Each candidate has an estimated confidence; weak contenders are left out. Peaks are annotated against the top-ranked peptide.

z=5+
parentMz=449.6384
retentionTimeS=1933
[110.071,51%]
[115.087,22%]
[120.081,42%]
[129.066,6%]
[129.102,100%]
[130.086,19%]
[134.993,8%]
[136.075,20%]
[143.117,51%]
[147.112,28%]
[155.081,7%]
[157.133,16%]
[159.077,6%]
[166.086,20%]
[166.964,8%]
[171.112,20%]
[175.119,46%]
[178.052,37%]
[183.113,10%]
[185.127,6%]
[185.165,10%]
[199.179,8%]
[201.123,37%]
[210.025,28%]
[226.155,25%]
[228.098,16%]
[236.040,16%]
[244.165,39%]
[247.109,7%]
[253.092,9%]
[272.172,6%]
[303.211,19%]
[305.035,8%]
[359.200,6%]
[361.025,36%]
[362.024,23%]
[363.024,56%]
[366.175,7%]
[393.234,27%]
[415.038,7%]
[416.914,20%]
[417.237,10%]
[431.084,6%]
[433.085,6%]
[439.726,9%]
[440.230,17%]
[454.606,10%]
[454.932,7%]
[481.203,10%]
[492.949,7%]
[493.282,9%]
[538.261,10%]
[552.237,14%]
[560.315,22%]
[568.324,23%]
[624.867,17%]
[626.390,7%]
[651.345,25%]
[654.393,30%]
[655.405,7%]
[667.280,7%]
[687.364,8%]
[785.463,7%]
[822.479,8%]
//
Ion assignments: {"imm. H": 110.071, "y1": 175.119, "a2": 201.123, "y2": 303.211, "b3": 366.175, "y6^2": 393.234, "y10^3": 416.914, "y11^3": 454.606, "b4": 481.203, "y12^3": 492.949, "y12^3 M+1": 493.282, "b5": 552.237, "y4": 560.315, "y9^2": 568.324, "y10^2": 624.867, "y6": 785.463}
Sequence: DLHDANTDLIGRHPKQEKR with an M+1 precursor
Posterior probability: 90%
PTMs: none | Molecular formula: C94H155N33O31 | Theoretical neutral mass: 2242.1567 Da

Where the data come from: This sample is of Homo sapiens origin. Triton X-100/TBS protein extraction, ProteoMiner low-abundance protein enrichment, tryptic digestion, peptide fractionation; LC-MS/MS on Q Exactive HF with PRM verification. Sample details: material: colon tissue; method: LC-MS/MS, Q Exactive HF. The peptides result from digestion with trypsin. The peptide ions were fragmented by HCD.